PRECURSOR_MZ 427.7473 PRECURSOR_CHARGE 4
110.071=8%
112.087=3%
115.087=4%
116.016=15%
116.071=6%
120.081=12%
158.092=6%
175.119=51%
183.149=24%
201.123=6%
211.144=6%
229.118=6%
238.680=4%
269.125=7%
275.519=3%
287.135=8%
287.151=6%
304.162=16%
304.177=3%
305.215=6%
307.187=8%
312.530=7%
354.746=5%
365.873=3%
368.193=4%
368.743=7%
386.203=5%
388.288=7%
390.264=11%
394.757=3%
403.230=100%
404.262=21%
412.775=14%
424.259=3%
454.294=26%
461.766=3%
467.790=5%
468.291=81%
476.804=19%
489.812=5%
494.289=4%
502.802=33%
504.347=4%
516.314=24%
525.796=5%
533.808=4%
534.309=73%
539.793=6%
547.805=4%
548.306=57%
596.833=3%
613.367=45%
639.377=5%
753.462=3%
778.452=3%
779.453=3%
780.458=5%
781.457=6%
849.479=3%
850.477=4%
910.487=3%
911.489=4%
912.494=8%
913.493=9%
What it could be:
- FRK[TMTpro]AQC[Carbamidomethyl]PIVER: 99%
Mods: a TMTpro tag on K3 and carbamidomethylation on C6
Molecular formula: C69[13C]7H127N21[15N]2O19S
Theoretical neutral mass: 1706.9575 Da
Intensity explained: 61%
Backbone bonds with an ion: 9 of 10
Fragment assignments: y1 at 175.119, y2 at 304.162, y3 at 403.230, y4 at 516.314, y5 at 613.367, y5^2 at 307.187, b2 at 304.177, b3^2 at 368.743, b4^2 at 404.262, b5^2 at 468.291, b5^3 at 312.530, b6^2 at 548.306, b6^3 at 365.873, b7^2 at 596.833, y1-NH3 at 158.092, y2-NH3 at 287.135, y3-NH3 at 386.203, b2-NH3 at 287.151, b6-NH3^2 at 539.793, internal-PI-CO at 183.149, internal-VE-CO at 201.123, internal-PI at 211.144, internal-VE at 229.118, internal-K[TMTpro]A at 504.347, Imm-R-NH3 at 112.087, Imm-F at 120.081, tag ion at 305.215

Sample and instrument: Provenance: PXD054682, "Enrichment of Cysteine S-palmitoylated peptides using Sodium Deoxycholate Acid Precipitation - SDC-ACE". Species listed for the study: Acyrthosiphon pisum and Mus musculus. The study introduces SDC-ACE, an enrichment method for S-palmitoylated peptides based on their co-precipitation with sodium deoxycholate under acidic conditions. It is applied to mouse brain, to six mouse tissues compared by TMTpro labelling, and to brains of diabetic db/db mice versus wild type. The sample: material: tissue membrane protein fraction (pooled TMT mix of six tissues); tmt channels: kidney, heart, brain, liver, brown adipose tissue, white adipose tissue (2 replicates each), tissue mixture; extract: SDC-ACE enriched de-palmitoylated peptides; method: TMTpro labelling, high pH RP fractionation, Orbitrap Exploris 480, HCD; fraction: high pH fraction 05. Proteins were subjected to digestion with trypsin. Peptide fragmentation: HCD.